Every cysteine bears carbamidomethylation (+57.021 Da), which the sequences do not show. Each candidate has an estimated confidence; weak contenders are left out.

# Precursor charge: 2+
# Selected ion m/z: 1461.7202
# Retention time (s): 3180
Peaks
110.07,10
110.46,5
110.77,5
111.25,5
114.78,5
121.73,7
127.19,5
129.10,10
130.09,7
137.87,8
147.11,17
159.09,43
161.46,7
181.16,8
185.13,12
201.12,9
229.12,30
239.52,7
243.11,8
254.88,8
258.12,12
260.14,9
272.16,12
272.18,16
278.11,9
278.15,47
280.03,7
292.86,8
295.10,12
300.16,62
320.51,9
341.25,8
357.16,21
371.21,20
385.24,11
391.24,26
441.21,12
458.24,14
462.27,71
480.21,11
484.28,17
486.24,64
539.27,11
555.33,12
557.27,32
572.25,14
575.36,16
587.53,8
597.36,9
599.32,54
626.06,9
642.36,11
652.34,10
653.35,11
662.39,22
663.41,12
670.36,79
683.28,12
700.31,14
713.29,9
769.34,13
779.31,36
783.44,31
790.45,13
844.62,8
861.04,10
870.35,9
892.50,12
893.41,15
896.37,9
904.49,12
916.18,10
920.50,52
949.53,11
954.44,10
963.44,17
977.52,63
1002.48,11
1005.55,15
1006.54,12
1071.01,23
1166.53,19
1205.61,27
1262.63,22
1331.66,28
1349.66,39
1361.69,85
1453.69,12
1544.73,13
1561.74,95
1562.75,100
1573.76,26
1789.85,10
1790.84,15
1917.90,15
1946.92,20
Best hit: DLAWIALHGPMGSPDPMQTNQSIAIMK, secure
Modifications: none | Precursor mass error: +0.7 ppm | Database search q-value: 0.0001
Explained peaks: 110.07 [H immonium]; 129.10 [y(1)-H2O]; 130.09 [y(1)-NH3]; 147.11 [y(1)]; 159.09 [W immonium]; 185.13 [internal-LA]; 201.12 [a(2)]; 229.12 [b(2)]; 243.11 [internal-NQ]; 258.12 [internal-AW]; 260.14 [y(2)-H2O]; 272.16 [a(3)]; 278.15 [y(2)]; 300.16 [b(3)]; 357.16 [internal-PMQ]; 371.21 [internal-LAW]; 385.24 [internal-SIAI]; 391.24 [y(3)]; 458.24 [a(4)]; 462.27 [y(4)]; 486.24 [b(4)]; 572.25 [internal-PMQTN]; 575.36 [y(5)]; 599.32 [b(5)]; 642.36 [a(6)]; 652.34 [b(6)-H2O]; 662.39 [y(6)]; 670.36 [b(6)]; 700.31 [internal-PMQTNQ]; 783.44 [b(7)]; 790.45 [y(7)]; 892.50 [a(8)]; 904.49 [y(8)]; 920.50 [b(8)]; 949.53 [a(9)]; 977.52 [b(9)]; 1005.55 [y(9)]; 1205.61 [b(11)]; 1262.63 [b(12)]; 1331.66 [b(13)-H2O]; 1349.66 [b(13)]; 1361.69 [y(12)]; 1561.74 [b(15)]; 1562.75 [b(15) isotope]; 1573.76 [y(14)]; 1789.85 [b(17)]; 1790.84 [b(17) isotope]; 1917.90 [b(18)]

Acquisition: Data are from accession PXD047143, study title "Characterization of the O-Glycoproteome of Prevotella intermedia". The sample was sourced from Prevotella intermedia ATCC 25611 = DSM 20706. The sample: strain: ATCC 25611. The protein sample was treated with trypsin for digestion. The measurements were made on Orbitrap Fusion Lumos.